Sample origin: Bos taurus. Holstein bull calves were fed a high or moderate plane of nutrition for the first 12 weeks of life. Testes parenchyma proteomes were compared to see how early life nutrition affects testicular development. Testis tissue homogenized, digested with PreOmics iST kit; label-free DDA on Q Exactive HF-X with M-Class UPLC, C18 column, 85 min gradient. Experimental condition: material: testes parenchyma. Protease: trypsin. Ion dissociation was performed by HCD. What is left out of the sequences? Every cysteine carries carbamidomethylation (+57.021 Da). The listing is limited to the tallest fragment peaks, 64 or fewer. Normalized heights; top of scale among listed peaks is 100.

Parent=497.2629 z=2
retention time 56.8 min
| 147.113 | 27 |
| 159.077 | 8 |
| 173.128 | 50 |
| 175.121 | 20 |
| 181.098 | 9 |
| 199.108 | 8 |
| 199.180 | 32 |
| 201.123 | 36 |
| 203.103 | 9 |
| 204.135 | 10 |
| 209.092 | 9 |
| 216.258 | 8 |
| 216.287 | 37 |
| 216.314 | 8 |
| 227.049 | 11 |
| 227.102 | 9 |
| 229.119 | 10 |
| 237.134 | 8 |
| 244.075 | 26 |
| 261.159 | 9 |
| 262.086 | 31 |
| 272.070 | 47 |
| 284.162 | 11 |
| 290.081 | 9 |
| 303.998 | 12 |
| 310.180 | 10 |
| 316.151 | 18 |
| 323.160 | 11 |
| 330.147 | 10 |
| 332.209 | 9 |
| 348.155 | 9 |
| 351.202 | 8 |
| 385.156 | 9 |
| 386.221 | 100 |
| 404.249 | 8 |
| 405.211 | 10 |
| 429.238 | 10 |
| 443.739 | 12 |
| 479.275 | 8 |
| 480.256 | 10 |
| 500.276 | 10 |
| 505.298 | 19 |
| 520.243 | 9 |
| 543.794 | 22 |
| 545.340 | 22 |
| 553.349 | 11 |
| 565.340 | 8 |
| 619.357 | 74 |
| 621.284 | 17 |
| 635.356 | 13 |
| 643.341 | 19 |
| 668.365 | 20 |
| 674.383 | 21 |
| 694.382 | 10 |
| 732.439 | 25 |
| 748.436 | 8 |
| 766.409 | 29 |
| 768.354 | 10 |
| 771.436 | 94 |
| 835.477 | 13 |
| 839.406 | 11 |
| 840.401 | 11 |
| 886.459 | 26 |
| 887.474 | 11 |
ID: TCLPAYLR
Confidence in the match: 90%
Modifications: only the fixed ones
Chemical formula: C44H72N12O12S
Calculated mass: 992.5113 Da
Intensity explained: 15%
Bonds covered: 3 of 7
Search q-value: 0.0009
Protein match: Cullin 7 (CUL7, E1BK00)
Position in protein: 1415-1422
Protein's organism: Bos taurus
Observed mass: 992.511 Da
Marked peaks:
619.357 → y5
262.086 → b2
244.075 → b2-H2O
732.439 → y6
175.121 → y1
310.180 → y5++
Probable co-eluting peptide: ECLSLDPEELRK [z=3] - y1 147.113, b2 290.081, y4 545.340, y5 674.383, y6 771.436, y7 886.459